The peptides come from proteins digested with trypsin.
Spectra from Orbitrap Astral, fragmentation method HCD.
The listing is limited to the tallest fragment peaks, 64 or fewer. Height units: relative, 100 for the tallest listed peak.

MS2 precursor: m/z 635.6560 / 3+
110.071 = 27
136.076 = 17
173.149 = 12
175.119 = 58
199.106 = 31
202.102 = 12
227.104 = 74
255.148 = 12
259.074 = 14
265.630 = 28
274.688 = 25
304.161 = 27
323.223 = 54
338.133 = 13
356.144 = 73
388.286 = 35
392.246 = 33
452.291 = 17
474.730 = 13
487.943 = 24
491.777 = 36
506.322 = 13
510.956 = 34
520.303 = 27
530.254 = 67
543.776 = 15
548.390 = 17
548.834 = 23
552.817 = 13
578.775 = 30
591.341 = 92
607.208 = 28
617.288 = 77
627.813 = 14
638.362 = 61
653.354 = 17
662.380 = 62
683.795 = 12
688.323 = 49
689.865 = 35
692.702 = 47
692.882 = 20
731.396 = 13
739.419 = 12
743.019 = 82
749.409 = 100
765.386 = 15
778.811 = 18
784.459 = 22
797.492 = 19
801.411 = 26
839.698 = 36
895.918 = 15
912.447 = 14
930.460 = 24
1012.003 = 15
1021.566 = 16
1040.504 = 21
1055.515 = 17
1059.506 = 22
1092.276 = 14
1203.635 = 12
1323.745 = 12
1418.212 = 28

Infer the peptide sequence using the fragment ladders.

From precursor m/z 635.6560 and charge 3+, the neutral mass comes to 1903.946 Da.

y ladder, read from the C-terminal end, beginning with water plus a proton (19.018):
y1 175.119: +156.101 = R
y2 304.161: +129.042 = E
y4 530.254: +226.093 = possibly E + P
y5 617.288: +87.034 = S
y6 688.323: +71.035 = A
y7 801.411: +113.088 = L/I
y8 930.460: +129.049 = E
y9 1059.506: +129.046 = E
Taking the last y ion from MH+ leaves 845.45 = an unassigned stretch

In the b series, reading runs from the N-terminus and begins at a proton (1.007):
b1 392.246: +391.239 = S with the terminal +304.21
b ion 520.303: +128.057 = possibly Q, or A + G
b ion 591.341: +71.038 = A
b ion 662.380: +71.039 = A
b ion 749.409: +87.029 = S

Given the precursor mass, the b ion at 749.409 and the y ion at 1059.506 break bonds that are 97.05 apart: P

Together the steps give [+304.2071]-S{128.057}AASPEELAS{226.093}ER, with each open stretch written as its mass. L = Leu or Ile.

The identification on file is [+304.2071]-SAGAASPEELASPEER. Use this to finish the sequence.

AG weighs 128.059, for the gap of 128.057.
PE weighs 226.095, for the gap of 226.093.
Calculated mass 1903.945 Da; observed 1903.946 Da.

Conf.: confident
Peaks accounted for: y1 (175.119), y4²⁺ (265.630), y2 (304.161), int PEE-H2O (338.133), int PEE (356.144), b1 (392.246), b3 (520.303), y4 (530.254), y10²⁺ (578.775), b4 (591.341), y5 (617.288), b5 (662.380), y6 (688.323), b6-H2O (731.396), b6 (749.409), y7 (801.411), y8-H2O (912.447), y8 (930.460), y9 (1059.506)